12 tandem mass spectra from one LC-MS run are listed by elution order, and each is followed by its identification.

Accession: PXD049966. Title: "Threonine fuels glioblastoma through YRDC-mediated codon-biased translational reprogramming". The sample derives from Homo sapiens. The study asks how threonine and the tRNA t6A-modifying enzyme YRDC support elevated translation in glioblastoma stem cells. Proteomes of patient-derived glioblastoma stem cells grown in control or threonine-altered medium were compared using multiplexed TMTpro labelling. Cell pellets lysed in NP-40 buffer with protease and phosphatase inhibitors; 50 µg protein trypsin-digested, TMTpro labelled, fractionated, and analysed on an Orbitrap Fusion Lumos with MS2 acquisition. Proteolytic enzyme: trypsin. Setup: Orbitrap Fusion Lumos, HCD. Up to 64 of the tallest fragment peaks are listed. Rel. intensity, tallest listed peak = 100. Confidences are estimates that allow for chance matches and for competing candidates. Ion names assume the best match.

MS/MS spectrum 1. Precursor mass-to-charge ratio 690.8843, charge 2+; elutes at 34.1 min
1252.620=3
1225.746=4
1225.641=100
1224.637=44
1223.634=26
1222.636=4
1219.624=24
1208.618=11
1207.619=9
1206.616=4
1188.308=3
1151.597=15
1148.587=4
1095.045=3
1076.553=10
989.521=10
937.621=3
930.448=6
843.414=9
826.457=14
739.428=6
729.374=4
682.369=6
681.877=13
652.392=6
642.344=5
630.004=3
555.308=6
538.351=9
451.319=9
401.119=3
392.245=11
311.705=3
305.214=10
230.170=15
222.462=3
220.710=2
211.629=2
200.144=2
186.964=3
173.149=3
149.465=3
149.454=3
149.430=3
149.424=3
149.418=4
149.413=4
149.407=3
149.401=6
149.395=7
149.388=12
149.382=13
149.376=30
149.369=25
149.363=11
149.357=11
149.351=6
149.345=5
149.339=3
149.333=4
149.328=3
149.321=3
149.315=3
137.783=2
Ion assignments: 305.214 tag ion, 392.245 b1, 451.319 y1, 538.351 y2, 555.308 b2, 642.344 b3, 652.392 y3, 681.877 parent-H2O++, 682.369 parent-NH3++, 729.374 b4, 739.428 y4, 826.457 y5, 843.414 b5, 930.448 b6, 989.521 y6
Sequences that fit: {"(+304.21)-SYSSNSK(+304.21)": "high"}
Precursor error: -0.1 ppm; Share of listed intensity explained: 21%

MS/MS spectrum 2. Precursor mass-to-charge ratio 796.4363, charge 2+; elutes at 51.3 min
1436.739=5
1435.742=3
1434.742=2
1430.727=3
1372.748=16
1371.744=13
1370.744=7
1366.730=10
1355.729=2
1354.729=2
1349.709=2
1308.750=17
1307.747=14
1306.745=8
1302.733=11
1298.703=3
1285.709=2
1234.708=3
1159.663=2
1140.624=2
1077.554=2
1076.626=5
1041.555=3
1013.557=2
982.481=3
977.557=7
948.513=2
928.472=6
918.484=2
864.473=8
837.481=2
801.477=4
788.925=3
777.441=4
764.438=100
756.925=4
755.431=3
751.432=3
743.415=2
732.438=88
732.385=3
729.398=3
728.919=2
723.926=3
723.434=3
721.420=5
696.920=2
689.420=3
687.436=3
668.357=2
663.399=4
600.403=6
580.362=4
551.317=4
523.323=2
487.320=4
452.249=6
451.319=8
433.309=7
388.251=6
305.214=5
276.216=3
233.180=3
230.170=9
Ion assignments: 305.214 tag ion, 433.309 y1-H2O, 451.319 y1, 452.249 b1, 487.320 b2-CH4SO, 523.323 a2, 551.317 b2, 580.362 y2, 600.403 b3-CH4SO, 663.399 y3-CH4SO, 687.436 b4-CH4SO, 723.434 a4, 751.432 b4, 764.438 parent-CH4SO++, 777.441 y4-CH4SO, 801.477 b5-CH4SO, 864.473 y5-CH4SO, 928.472 y5, 948.513 b6-CH4SO, 977.557 y6-CH4SO, 1041.555 y6, 1076.626 y7-CH4SO, 1077.554 b7-CH4SO, 1140.624 y7
Sequences that fit: {"(+304.21)-M(+15.99)VLSNM(+15.99)EK(+304.21)": "fairly high"}
Precursor error: -1.6 ppm; Share of listed intensity explained: 42%; Source protein: Inositol monophosphatase 1 (IMPA1, P29218)

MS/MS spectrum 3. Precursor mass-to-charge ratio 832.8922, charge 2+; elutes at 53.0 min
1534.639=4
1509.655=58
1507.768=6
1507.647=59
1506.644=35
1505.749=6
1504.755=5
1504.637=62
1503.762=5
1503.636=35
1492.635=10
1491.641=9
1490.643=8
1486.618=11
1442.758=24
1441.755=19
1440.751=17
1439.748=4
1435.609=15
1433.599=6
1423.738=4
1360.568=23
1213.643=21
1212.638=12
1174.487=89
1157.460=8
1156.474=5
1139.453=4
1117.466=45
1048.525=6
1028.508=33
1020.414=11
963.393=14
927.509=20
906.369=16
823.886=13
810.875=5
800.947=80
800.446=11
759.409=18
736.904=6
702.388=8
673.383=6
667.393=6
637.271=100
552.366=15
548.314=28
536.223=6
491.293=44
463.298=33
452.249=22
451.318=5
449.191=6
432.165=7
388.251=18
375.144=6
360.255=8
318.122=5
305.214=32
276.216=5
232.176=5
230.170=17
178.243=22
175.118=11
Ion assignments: 175.118 y1, 305.214 tag ion, 318.122 y2-NH3, 375.144 y3-NH3, 432.165 y4-NH3, 449.191 y4, 463.298 a1, 491.293 b1, 536.223 y5, 548.314 b2, 637.271 y6, 702.388 b4, 759.409 b5, 823.886 parent-H2O++, 906.369 y9, 963.393 y10, 1020.414 y11, 1028.508 b8, 1117.466 y12, 1156.474 y13-H2O, 1157.460 y13-NH3, 1174.487 y13
Sequences that fit: {"(+304.21)-WGPGGPGDTSGGC(+57.02)R": "high"}
Precursor error: +0.1 ppm; Share of listed intensity explained: 43%; Source protein: RanBP-type and C3HC4-type zinc finger-containing protein 1 (RBCK1, Q9BYM8)

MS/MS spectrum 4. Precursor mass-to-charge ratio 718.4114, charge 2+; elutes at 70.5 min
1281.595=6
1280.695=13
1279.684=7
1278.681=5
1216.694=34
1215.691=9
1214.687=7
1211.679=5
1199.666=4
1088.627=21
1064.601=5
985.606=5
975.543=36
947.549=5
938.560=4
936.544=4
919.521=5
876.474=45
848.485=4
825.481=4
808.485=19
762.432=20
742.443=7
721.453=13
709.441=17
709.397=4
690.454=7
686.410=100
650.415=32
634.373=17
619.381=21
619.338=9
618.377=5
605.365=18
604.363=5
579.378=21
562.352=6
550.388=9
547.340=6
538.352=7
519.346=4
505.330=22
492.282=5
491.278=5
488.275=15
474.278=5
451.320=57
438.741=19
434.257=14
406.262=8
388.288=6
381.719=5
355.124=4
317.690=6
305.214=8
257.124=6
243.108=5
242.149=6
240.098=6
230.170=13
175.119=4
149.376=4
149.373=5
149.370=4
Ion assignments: 305.214 tag ion, 406.262 a1, 434.257 b1, 451.320 y1, 519.346 a2, 538.352 y2, 547.340 b2, 686.410 parent-CH4SO++, 709.397 parent-H2O++, 742.443 y4, 825.481 y5-CH4SO, 938.560 y6-CH4SO
Sequences that fit: {"(+304.21)-ELM(+15.99)GFSK(+304.21)": "fairly high"}
Precursor error: +3.1 ppm; Share of listed intensity explained: 28%; Source protein: Structural maintenance of chromosomes protein 4 (SMC4, Q9NTJ3)
Likely interfering peptide: (+304.21)-TVEQNVLQQSAAQK(+304.21)/3 at m/z 718.08, with 505.330 b2, 579.378 y2, 634.373 b3, 650.415 y3, 721.453 y4, 762.432 b4, 808.485 y5, 876.474 b5, 936.544 y6, 975.543 b6, 1064.601 y7, 1088.627 b7

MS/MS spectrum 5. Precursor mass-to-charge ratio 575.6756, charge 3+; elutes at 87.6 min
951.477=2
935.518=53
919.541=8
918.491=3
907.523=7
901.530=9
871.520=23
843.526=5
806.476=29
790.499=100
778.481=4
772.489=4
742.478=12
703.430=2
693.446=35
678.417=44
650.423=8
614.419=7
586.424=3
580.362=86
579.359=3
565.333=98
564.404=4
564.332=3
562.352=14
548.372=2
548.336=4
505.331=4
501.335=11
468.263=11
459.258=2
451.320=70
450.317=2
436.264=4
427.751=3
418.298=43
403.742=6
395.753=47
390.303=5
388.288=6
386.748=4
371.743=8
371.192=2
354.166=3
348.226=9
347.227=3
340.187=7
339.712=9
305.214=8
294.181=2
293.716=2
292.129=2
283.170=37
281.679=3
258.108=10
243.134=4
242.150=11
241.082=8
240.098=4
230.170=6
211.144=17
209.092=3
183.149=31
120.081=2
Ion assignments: 183.149 internal PL-CO, 211.144 internal PL, 240.098 internal QE-H2O, 242.150 internal LQ, 243.134 internal LE, 258.108 internal QE, 281.679 y2-H2O++, 305.214 tag ion, 340.187 internal EPL, 347.227 y3++, 371.192 internal LQE, 386.748 y4-H2O++, 390.303 a1, 395.753 y4++, 418.298 b1, 451.320 y1, 501.335 b2-CH4SO, 562.352 y2-H2O, 565.333 b2, 580.362 y2, 614.419 b3-CH4SO, 650.423 a3, 678.417 b3, 693.446 y3, 742.478 b4-CH4SO, 772.489 y4-H2O, 778.481 a4, 790.499 y4, 806.476 b4, 871.520 b5-CH4SO, 901.530 y5-H2O, 907.523 a5, 918.491 b5-NH3, 919.541 y5, 935.518 b5
Sequences that fit: {"(+304.21)-LM(+15.99)LQEPLEK(+304.21)": "high"}
Precursor error: +0.6 ppm; Share of listed intensity explained: 84%; Source protein: Cytochrome c oxidase assembly protein COX19 (COX19, Q49B96)

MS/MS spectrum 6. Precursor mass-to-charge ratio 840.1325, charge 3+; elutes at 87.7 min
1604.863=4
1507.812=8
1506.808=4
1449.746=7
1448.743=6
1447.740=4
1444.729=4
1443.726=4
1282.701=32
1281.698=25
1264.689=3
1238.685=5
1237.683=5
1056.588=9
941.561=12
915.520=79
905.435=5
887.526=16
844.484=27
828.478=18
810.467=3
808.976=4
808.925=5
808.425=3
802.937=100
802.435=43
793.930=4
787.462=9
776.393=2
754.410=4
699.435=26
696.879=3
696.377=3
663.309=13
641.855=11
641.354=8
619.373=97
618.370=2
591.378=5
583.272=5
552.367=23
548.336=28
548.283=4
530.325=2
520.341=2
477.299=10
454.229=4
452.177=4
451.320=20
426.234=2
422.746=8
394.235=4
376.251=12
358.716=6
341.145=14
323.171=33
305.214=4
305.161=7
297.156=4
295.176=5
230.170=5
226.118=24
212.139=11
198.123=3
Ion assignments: 198.123 internal PQ-CO, 226.118 internal PQ, 297.156 internal APAG, 305.214 tag ion, 323.171 internal PPQ, 341.145 internal PQD, 376.251 b1, 451.320 y1, 454.229 internal PQDL, 477.299 b2, 520.341 a3, 530.325 b3-H2O, 548.283 internal PPQPQ, 548.336 b3, 552.367 y2, 583.272 internal PQDLE, 591.378 a4, 619.373 b4, 641.354 y8++, 641.855 y8++ M+1, 663.309 internal PPQPQD, 696.377 y9-H2O++, 696.879 y9-H2O++ M+1, 699.435 y3, 787.462 b6, 793.930 y11-NH3++, 802.435 y11++, 810.467 y4-H2O, 828.478 y4, 844.484 b7, 887.526 a8, 915.520 b8, 941.561 y5, 1056.588 y6, 1237.683 b11, 1238.685 b11 M+1, 1281.698 y8, 1282.701 y8 M+1, 1506.808 y10
Sequences that fit: {"(+304.21)-ATAAPAGAPPQPQDLEFTK(+304.21)": "high"}
Precursor error: +1.3 ppm; Share of listed intensity explained: 75%; Source protein: Cytochrome b-c1 complex subunit 2, mitochondrial (UQCRC2, P22695)

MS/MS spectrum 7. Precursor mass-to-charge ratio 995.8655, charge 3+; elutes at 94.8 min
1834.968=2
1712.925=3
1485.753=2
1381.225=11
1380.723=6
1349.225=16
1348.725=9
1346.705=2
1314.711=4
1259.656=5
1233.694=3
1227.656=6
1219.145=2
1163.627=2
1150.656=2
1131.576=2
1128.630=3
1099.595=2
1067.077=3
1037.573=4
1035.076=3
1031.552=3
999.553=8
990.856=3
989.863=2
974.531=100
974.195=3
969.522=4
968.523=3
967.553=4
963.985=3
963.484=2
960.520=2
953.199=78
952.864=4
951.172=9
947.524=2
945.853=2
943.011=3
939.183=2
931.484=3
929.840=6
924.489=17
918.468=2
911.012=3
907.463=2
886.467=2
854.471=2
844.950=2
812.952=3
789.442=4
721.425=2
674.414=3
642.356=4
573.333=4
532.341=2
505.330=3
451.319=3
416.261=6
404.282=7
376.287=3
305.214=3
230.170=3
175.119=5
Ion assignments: 175.119 y1, 305.214 tag ion, 376.287 a1, 404.282 b1, 416.261 y4, 532.341 b2, 573.333 b7++, 642.356 y6, 789.442 b4, 844.950 b12++, 907.463 y9-NH3, 918.468 b13++, 924.489 y9, 974.531 parent-CH4SO+++, 989.863 parent-H2O+++, 1031.552 b15++, 1037.573 y10, 1128.630 b7-NH3, 1150.656 y11, 1233.694 y12-CH4SO
Sequences that fit: {"(+304.21)-VQQELSRPGM(+15.99)LEM(+15.99)LLPGQPEAVAR": "fairly high"}
Precursor error: -0.0 ppm; Share of listed intensity explained: 42%; Source protein: Glutathione synthetase (GSS, P48637)

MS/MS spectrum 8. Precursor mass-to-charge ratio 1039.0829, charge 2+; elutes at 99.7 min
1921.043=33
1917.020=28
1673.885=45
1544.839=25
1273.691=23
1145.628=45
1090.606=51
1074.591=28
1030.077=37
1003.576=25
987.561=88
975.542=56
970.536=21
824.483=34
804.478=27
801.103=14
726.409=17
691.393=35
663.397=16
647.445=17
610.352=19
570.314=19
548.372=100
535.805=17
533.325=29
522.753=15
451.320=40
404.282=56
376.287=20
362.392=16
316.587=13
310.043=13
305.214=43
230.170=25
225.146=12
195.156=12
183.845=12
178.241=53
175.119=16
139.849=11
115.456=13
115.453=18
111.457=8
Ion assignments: 175.119 y1, 305.214 tag ion, 376.287 a1, 404.282 b1, 533.325 b2, 663.397 a4, 691.393 b4, 804.478 b5, 970.536 y9-NH3, 987.561 y9, 1003.576 b7, 1030.077 parent-H2O++, 1074.591 y10, 1090.606 b8, 1145.628 y11, 1273.691 y12, 1544.839 y15, 1673.885 y16
Sequences that fit: {"(+304.21)-VEGTLQASPPGYLTALR": "high"}
Precursor error: -1.3 ppm; Share of listed intensity explained: 51%; Source protein: Ectonucleoside triphosphate diphosphohydrolase 6 (ENTPD6, O75354)

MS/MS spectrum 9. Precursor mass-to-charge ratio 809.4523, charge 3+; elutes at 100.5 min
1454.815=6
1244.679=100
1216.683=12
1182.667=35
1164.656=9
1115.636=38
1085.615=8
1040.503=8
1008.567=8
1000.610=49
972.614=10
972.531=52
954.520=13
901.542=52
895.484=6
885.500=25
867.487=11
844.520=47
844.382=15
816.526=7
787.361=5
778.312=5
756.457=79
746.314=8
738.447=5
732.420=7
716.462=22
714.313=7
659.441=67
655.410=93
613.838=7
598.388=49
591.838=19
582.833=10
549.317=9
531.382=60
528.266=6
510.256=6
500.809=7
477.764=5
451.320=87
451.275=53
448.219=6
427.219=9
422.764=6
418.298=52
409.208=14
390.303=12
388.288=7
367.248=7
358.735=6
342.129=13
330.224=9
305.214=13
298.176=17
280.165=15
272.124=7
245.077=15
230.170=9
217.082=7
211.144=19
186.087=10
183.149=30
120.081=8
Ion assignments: 120.081 imm F, 183.149 internal PL-CO, 186.087 internal QG, 211.144 internal PL, 217.082 internal SE, 245.077 internal DE, 272.124 internal GVD, 280.165 internal PLS-H2O, 298.176 internal PLS, 305.214 tag ion, 342.129 internal DEP, 390.303 a1, 418.298 b1, 427.219 internal EPLS, 451.320 y1, 477.764 y6-H2O++, 528.266 internal PLSET, 531.382 b2, 582.833 y8-H2O++, 591.838 y8++, 598.388 y2, 655.410 y3, 659.441 b3, 716.462 b4, 738.447 y4-H2O, 756.457 y4, 816.526 a5, 844.520 b5, 867.487 y5-H2O, 885.500 y5, 901.542 b6, 954.520 y6-H2O, 972.531 y6, 972.614 a7, 1000.610 b7, 1085.615 y7, 1115.636 b8, 1164.656 y8-H2O, 1182.667 y8, 1216.683 a9, 1244.679 b9, 1454.815 b11
Sequences that fit: {"(+304.21)-IIQGQGVDEPLSETGFK(+304.21)": "high"}
Precursor error: +0.0 ppm; Share of listed intensity explained: 85%; Source protein: Fructose-2,6-bisphosphatase TIGAR (TIGAR, Q9NQ88)

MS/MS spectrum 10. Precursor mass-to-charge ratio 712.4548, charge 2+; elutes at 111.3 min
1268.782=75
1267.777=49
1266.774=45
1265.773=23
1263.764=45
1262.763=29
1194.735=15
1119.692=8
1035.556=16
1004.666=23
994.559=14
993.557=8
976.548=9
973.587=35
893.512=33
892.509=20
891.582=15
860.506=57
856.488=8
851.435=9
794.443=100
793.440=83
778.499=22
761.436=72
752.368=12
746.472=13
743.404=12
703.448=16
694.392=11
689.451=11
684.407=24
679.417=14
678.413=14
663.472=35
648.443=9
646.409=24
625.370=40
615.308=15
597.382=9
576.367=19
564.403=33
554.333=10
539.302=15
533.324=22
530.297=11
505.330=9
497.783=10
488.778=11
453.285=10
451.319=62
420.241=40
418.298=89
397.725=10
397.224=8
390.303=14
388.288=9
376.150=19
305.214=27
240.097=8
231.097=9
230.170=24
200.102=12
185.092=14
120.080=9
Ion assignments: 305.214 tag ion, 420.241 b1, 451.319 y1, 505.330 a2, 533.324 b2, 564.403 y2, 646.409 b3, 663.472 y3, 703.448 parent-H2O++, 761.436 b4, 778.499 y4, 860.506 b5, 891.582 y5, 973.587 b6, 1004.666 y6
Sequences that fit: {"(+304.21)-DLLDVLK(+304.21)": "high"}
Precursor error: +0.5 ppm; Share of listed intensity explained: 31%; Source protein: Mitogen-activated protein kinase kinase kinase 4 (MAP3K4, Q9Y6R4)

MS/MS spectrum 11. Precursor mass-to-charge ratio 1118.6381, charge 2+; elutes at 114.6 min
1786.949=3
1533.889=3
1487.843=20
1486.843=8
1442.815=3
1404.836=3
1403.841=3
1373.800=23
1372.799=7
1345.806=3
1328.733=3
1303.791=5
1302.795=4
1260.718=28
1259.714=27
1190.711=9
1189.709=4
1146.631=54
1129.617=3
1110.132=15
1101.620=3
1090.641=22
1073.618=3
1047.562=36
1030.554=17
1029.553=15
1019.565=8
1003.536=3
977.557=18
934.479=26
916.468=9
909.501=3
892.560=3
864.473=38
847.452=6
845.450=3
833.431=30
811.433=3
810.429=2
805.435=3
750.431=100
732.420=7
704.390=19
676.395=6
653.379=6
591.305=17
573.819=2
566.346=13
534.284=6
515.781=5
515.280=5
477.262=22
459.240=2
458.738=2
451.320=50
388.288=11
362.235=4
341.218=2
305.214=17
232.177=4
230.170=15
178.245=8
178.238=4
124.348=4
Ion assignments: 305.214 tag ion, 341.218 internal LLN, 362.235 b1, 451.320 y1, 477.262 b2, 566.346 y2, 591.305 b3, 653.379 y3, 676.395 a4, 704.390 b4, 732.420 y4-H2O, 750.431 y4, 805.435 a5, 833.431 b5, 847.452 y5-NH3, 864.473 y5, 916.468 b6-H2O, 934.479 b6, 977.557 y6, 1019.565 a7, 1029.553 b7-H2O, 1030.554 b7-H2O M+1, 1047.562 b7, 1073.618 y7-NH3, 1090.641 y7, 1110.132 parent-NH3++, 1146.631 b8, 1189.709 y8, 1259.714 b9, 1260.718 b9 M+1, 1302.795 y9, 1303.791 y9 M+1, 1372.799 b10, 1403.841 y10, 1404.836 y10 M+1, 1486.843 b11
Sequences that fit: {"(+304.21)-GDNLETLVLLNPSDK(+304.21)": "high"}
Precursor error: +0.4 ppm; Share of listed intensity explained: 81%; Source protein: Microtubule-associated protein 1S (MAP1S, Q66K74)

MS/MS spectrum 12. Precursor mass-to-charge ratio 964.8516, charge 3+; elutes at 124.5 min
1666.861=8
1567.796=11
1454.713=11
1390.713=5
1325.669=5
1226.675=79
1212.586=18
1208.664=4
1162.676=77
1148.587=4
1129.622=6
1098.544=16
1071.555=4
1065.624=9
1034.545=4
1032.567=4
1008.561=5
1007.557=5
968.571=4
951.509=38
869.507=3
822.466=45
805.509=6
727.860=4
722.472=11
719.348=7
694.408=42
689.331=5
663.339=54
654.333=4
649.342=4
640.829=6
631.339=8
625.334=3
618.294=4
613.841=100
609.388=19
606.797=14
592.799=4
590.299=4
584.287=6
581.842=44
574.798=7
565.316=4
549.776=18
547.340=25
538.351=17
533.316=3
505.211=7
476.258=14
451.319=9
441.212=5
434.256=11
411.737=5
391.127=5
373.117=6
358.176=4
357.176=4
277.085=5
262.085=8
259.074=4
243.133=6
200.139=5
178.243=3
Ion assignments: 243.133 internal IE, 259.074 internal EM(+15.99)-H2O, 262.085 internal M(+15.99)N, 277.085 internal EM(+15.99), 357.176 internal NIE, 358.176 internal PPY, 373.117 internal EM(+15.99)N-H2O, 391.127 internal EM(+15.99)N, 434.256 b1, 451.319 y1, 505.211 internal PPYM(+15.99), 533.316 y7-CH4SO++, 538.351 y2, 547.340 b2, 565.316 y7++, 581.842 y8-CH4SO++, 609.388 y3, 613.841 y8++, 618.294 internal PPYM(+15.99)I, 689.331 internal PPYM(+15.99)IA, 694.408 b3, 722.472 y4, 805.509 y5-CH4SO, 822.466 b4, 869.507 y5, 951.509 b5, 968.571 y6-CH4SO, 1032.567 y6, 1034.545 b6-CH4SO, 1065.624 y7-CH4SO, 1098.544 b6, 1129.622 y7, 1148.587 b7-CH4SO, 1162.676 y8-CH4SO, 1208.664 y8-H2O, 1212.586 b7, 1226.675 y8, 1325.669 b8, 1390.713 b9-CH4SO, 1454.713 b9, 1567.796 b10, 1666.861 b11
Sequences that fit: {"(+304.21)-ELFQEM(+15.99)NIELVPPYM(+15.99)IASK(+304.21)": "high"}
Precursor error: +0.7 ppm; Share of listed intensity explained: 79%; Source protein: Actin-like protein 6A (ACTL6A, O96019)